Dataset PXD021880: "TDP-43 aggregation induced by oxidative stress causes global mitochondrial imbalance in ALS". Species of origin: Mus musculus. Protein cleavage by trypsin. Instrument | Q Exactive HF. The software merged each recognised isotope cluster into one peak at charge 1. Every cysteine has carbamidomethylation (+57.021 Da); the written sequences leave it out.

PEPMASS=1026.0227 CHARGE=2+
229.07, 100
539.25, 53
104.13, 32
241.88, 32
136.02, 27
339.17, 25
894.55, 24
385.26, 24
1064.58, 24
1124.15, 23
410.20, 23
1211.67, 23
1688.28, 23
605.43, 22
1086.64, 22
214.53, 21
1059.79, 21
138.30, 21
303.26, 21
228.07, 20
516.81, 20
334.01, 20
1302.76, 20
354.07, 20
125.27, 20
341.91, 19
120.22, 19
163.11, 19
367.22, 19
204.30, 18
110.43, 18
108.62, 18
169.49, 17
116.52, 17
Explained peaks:
y3	385.26
y8	894.55
y11	1211.67
b3	339.17
b4	410.20
b5	539.25
Assignment: (pyro)-QNLAEMGLAMDPNKAVPLR (confidence 0.90)
PTMs: cyclisation to pyroglutamate on the N-terminus
Error: -1.5 ppm
Protein: Nucleolar protein 16 (Nop16, Q9CPT5)
Species: Mus musculus
Order taken from the database: Q1-L3, M6-L8, A9-D11, P12-V16, P17-R19